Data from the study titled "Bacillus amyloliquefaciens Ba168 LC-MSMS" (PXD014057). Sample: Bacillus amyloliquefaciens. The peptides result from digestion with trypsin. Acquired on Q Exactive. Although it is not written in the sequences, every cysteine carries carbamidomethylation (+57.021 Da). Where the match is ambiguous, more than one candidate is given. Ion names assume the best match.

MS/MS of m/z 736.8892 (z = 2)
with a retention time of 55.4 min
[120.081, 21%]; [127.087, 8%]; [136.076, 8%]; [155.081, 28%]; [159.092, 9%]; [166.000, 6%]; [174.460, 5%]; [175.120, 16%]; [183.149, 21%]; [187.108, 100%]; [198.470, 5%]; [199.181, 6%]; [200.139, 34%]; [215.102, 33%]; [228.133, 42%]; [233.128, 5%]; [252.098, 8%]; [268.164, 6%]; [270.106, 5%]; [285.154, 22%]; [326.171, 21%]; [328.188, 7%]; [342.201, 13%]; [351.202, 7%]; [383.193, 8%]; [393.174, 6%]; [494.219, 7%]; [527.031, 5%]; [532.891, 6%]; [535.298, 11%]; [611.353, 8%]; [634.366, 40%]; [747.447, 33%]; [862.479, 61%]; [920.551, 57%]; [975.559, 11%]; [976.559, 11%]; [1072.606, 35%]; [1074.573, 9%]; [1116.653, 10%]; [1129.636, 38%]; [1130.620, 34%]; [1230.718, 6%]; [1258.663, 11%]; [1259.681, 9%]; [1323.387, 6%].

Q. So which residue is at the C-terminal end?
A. Arginine [R].

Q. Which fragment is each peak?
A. 175.12 is y1 +R, 535.30 is y4 +NVF, 634.37 is y5 +V, 747.45 is y6 +I, 862.48 is y7 +D, 975.56 is y8 +I, 1072.61 is y9 +P, 1129.64 is y10 +G, 1258.66 is y11 +E, 215.10 is b2 +DV, 187.11 is a2, 127.09 is int GP-CO, 155.08 is int GP, 268.16 is int GPI, 326.17 is int PID, 328.19 is int DIV, 342.20 is int IDI, 383.19 is int VEGP, 120.08 is Imm-F, 976.56 is y8 M+1

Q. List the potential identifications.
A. DVEGPIDIVNVFR
Confidence: very high, 99%

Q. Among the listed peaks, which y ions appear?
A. y1, y4, y5, y6, y7, y8, y9, y10 and y11.

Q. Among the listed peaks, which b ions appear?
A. b2.

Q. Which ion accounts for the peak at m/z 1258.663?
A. The identity of the m/z 1258.663 peak is y11: the last 11 residues (EGPIDIVNVFR), charge 1+.

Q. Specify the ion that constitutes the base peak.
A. m/z 187.108 corresponds to a2, i.e. the first 2 residues (DV), charge 1+, minus CO.